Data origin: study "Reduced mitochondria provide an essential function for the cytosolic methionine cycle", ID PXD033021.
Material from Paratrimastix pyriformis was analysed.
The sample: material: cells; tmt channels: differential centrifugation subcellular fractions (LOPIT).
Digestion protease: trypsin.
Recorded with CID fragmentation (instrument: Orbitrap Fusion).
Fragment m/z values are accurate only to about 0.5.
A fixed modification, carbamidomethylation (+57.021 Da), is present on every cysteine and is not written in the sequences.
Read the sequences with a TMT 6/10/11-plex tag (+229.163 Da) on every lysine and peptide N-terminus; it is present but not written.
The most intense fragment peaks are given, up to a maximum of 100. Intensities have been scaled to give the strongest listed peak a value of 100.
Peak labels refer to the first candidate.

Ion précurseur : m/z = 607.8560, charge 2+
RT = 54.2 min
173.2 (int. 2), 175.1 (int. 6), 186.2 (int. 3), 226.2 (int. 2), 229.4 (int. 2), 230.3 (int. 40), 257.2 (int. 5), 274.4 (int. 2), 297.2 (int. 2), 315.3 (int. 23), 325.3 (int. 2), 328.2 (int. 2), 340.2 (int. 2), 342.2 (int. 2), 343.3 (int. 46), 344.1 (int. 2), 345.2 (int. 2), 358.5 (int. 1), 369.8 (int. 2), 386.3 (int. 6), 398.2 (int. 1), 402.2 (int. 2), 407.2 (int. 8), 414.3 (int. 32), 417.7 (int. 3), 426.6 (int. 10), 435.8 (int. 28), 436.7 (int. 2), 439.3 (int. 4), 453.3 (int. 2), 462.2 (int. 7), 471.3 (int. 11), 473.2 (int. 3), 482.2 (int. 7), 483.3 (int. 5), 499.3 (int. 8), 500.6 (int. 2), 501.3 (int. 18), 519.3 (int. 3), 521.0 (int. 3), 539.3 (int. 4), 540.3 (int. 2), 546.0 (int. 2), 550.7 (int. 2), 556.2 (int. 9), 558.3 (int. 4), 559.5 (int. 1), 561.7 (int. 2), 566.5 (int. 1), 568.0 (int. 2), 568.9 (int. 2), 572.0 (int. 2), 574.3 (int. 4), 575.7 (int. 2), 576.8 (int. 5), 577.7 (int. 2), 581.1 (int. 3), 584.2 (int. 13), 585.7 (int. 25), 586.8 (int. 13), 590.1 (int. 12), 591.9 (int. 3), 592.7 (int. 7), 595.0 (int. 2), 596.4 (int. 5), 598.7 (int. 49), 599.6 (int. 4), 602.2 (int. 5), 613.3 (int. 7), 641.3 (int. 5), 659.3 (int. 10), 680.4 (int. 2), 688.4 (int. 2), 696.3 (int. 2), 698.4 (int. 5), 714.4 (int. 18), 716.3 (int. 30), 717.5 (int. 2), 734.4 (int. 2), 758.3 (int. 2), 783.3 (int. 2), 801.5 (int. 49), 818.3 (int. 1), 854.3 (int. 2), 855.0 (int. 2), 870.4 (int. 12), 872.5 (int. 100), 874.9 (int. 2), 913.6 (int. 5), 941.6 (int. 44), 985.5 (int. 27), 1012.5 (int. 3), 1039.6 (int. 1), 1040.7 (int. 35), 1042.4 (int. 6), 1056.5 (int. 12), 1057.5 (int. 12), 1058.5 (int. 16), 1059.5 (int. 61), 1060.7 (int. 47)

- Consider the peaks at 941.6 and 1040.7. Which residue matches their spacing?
  A difference of 99.1 is observed; it matches valine (V), residue mass 99.1.

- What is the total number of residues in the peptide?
  11 amino acid residues.

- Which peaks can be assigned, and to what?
  y1 +R = 175.1 | y3 +AV = 345.2 | y5 +PG = 499.3 | y6 +G = 556.2 | y7 +G = 613.3 | y8 +T = 714.4 | y9 +S = 801.5 | y10 +A = 872.5 | b1 +L = 343.3 | b2 +A = 414.3 | b3 +S = 501.3 | b5 +TG = 659.3 | b6 +G = 716.3 | b8 +PG = 870.4 | b9 +A = 941.6 | b10 +V = 1040.7 | y2-NH3 = 257.2 | y3-NH3 = 328.2 | y5-NH3 = 482.2 | y6-NH3 = 539.3 | b4-H2O = 584.2 | b5-H2O = 641.3 | b6-H2O = 698.4 | a1 = 315.3 | a2 = 386.3 | a4 = 574.3 | a9 = 913.6 | precursor-H2O++ = 598.7

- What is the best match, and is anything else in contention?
  LASTGGPGAVR
Estimated confidence: secure
Could also be: none

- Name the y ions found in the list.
  y1, y3, y5, y6, y7, y8, y9 and y10.

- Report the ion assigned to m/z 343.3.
  What appears at m/z 343.3 is b1, namely the first residue (L), charge 1+.

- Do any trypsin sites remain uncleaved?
  There are none.